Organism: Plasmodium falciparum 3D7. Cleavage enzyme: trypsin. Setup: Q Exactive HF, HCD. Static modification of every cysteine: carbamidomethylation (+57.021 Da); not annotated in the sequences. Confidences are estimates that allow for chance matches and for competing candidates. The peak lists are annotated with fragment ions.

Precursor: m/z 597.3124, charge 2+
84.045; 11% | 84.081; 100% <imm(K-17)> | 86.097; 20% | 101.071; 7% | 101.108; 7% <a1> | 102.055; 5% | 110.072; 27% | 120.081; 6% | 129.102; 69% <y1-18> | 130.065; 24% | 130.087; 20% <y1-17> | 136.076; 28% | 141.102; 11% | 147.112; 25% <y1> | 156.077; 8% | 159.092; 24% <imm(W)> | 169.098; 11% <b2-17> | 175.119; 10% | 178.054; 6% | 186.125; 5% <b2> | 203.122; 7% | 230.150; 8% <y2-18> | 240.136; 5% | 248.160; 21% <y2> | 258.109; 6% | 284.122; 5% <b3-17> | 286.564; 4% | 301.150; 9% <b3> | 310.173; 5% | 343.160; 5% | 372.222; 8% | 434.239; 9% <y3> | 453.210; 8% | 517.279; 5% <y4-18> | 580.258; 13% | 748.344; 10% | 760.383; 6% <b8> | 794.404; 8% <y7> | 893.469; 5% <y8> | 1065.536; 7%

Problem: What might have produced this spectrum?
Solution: {"KGDVGTTTWTK": 0.99}